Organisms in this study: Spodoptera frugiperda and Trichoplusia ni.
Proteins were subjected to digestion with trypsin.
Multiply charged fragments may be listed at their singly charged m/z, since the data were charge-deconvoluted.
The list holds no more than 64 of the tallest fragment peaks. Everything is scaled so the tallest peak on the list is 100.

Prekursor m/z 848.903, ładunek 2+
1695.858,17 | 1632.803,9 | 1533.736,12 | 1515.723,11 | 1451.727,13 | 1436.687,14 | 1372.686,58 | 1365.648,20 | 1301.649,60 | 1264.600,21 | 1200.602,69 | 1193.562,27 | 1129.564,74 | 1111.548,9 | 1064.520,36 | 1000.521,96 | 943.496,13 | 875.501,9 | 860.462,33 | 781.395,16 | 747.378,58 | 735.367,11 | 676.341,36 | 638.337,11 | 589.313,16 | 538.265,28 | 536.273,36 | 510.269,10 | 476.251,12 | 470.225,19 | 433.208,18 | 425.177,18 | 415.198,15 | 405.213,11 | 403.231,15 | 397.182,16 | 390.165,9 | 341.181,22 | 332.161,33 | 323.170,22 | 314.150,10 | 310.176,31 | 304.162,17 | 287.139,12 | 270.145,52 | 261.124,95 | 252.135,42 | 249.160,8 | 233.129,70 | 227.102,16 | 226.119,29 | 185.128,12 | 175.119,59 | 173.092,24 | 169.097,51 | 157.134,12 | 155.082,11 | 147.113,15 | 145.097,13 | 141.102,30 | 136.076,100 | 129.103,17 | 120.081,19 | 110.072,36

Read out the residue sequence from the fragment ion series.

With a charge of 2+, the precursor at m/z 848.903 amounts to 1695.791 Da as a neutral molecule.

In the y series, reading runs from the C-terminus and begins at water plus a proton (19.018):
y1 175.119: +156.101 = R
y2 304.162: +129.043 = E
y3 403.231: +99.069 = V
y4 589.313: +186.082 = W
y5 676.341: +87.028 = S
y6 747.378: +71.037 = A
y7 860.462: +113.084 = L/I
y9 1064.520: +204.058 = maybe G + M(+15.99); order not shown
y10 1193.562: +129.042 = E
y11 1264.600: +71.038 = A
y12 1365.648: +101.048 = T
y13 1436.687: +71.039 = A
y14 1533.736: +97.049 = P
Interval from the last y ion to the full peptide (MH+): 163.06 = Y

Here is the b series, read from the N-terminus and starting from a proton (1.007):
b2 261.124: +260.117 = maybe L/I + M(+15.99), or P + Y; order not shown
b3 332.161: +71.037 = A
b4 433.208: +101.047 = T

These steps get as far as YPATAE[204.058 Da]LASWVER, leaving the gaps open. L stands for leucine or isoleucine, which have the same mass.

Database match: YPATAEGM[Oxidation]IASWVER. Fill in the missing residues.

Gap 204.058 -> GM[Oxidation] (204.057)
The peptide's calculated mass is 1695.793 Da.

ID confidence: 0.99
Ions assigned:
imm Y: 136.08
int(PA-CO): 141.10
int(AT-CO): 145.10
int(AT-H2O): 155.08
int(IA-CO): 157.13
int(PA): 169.10
int(AT): 173.09
y1: 175.12
int(IA): 185.13
a2: 233.13
int(PAT-H2O): 252.14
b2: 261.12
int(PAT): 270.15
y2-NH3: 287.14
y2: 304.16
b3-H2O: 314.15
b3: 332.16
int(PATA): 341.18
y3: 403.23
a4: 405.21
b4-H2O: 415.20
b4: 433.21
int(PATAE): 470.23
y4: 589.31
y5: 676.34
y6: 747.38
y7: 860.46
y8-CH4SO: 943.50
y9-CH4SO: 1000.52
y9: 1064.52
y10-CH4SO: 1129.56
y10: 1193.56
y11-CH4SO: 1200.60
y11: 1264.60
y12-CH4SO: 1301.65
y12: 1365.65
y13-CH4SO: 1372.69
y13: 1436.69
y14-H2O: 1515.72
y14: 1533.74